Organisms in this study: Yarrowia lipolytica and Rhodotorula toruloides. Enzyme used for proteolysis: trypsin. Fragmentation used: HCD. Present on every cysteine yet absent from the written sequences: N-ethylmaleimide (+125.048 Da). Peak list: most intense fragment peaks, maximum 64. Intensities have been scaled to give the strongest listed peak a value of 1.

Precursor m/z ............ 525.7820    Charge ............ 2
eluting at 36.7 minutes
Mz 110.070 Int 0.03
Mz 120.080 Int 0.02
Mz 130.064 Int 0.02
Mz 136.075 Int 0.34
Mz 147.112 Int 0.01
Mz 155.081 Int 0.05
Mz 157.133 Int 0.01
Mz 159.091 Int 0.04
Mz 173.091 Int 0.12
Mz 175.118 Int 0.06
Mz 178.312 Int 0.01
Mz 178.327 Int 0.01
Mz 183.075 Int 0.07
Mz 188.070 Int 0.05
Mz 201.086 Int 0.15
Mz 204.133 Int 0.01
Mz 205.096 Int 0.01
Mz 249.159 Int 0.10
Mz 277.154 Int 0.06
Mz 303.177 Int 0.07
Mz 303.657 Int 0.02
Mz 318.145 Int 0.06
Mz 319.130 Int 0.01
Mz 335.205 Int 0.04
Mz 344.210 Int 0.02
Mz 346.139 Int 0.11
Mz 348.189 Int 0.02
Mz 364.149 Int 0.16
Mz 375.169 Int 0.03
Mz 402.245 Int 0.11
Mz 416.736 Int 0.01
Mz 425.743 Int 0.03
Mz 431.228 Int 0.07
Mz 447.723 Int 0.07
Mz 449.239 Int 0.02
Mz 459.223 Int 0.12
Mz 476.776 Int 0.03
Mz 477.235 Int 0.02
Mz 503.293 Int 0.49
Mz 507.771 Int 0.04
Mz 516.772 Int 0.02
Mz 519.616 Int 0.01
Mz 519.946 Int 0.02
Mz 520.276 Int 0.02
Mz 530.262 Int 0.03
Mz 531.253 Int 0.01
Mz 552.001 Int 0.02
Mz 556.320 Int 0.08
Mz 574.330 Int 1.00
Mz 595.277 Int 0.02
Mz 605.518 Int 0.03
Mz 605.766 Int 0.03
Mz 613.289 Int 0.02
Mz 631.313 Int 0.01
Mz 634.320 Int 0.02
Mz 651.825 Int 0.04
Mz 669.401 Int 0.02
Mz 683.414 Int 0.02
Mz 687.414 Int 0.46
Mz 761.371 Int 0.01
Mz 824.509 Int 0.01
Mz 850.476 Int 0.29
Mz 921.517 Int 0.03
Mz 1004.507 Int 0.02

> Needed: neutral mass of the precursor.
It is 1049.549 Da, since (m/z − 1.00728) × 2 gives that value.

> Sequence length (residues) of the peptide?
The peptide is 9 residues long.

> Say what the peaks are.
imm. Y at 136.075 | a2+ at 173.091 | y1+ at 175.118 | b2-H2O+ at 183.075 | b2+ at 201.086 | internal YL-CO at 249.159 | internal YL at 277.154 | y2+ at 303.177 | y6-H2O++ at 335.205 | y6++ at 344.210 | b3-H2O+ at 346.139 | internal AYL at 348.189 | b3+ at 364.149 | y3+ at 402.245 | y7-H2O++ at 416.736 | y7++ at 425.743 | a4+ at 449.239 | b4-H2O+ at 459.223 | b4+ at 477.235 | y4+ at 503.293 | p-H2O++ at 516.772 | b5-H2O+ at 530.262 | y5-H2O+ at 556.320 | y5+ at 574.330 | b6-H2O+ at 631.313 | y6-H2O+ at 669.401 | y6+ at 687.414 | y7+ at 850.476 | y8+ at 921.517

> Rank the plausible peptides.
{"EAYLATVQR": 0.99}